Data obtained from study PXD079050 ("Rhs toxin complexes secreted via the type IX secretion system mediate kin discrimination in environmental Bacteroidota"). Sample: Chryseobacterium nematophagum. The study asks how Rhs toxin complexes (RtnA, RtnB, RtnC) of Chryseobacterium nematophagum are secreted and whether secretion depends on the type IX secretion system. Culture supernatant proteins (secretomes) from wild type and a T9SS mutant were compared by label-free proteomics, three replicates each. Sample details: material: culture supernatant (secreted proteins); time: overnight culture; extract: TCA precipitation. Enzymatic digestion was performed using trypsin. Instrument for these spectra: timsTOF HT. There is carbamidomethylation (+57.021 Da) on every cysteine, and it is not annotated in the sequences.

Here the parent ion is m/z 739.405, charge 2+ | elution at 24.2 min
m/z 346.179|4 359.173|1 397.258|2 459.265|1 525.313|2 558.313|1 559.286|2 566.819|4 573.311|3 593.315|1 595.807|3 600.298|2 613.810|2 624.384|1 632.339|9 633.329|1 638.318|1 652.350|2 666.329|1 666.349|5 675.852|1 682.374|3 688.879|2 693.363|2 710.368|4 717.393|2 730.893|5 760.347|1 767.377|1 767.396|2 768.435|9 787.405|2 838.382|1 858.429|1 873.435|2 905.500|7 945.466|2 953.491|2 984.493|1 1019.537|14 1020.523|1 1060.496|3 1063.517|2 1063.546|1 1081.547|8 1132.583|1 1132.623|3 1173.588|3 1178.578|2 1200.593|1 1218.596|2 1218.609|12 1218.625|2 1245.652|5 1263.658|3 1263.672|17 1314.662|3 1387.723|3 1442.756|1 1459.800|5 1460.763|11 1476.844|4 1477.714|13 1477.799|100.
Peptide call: TIMLNHGSVQHLK
How sure: very strong
Modifications: none | Elemental formula: C64H108N20O18S | Calculated mass: 1476.7871 Da | Matched intensity: 68% | Backbone bonds with an ion: 12 of 12 | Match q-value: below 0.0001 | Order not fixed by the main ion series: none
Labelled peaks: precursor at 1477.799, y9 at 1019.537, b11 at 1218.609, y7 at 768.435, y11 2+ at 632.339, b10 at 1081.547, y8 at 905.500, b12 2+ at 666.349, y11-H2O at 1245.652, precursor-NH3 2+ at 730.893, b6 at 710.368, y10 2+ at 566.819, b3 at 346.179, y10 at 1132.623, y11 at 1263.658, b12-NH3 at 1314.662, b5 at 573.311, a6 at 682.374, y3 at 397.258, b7 at 767.396, y4 at 525.313, b9 at 953.491, y12 2+ at 688.879, b10-H2O at 1063.546, internal-MLN at 359.173, y5 at 624.384, b4 at 459.265, b11-H2O at 1200.593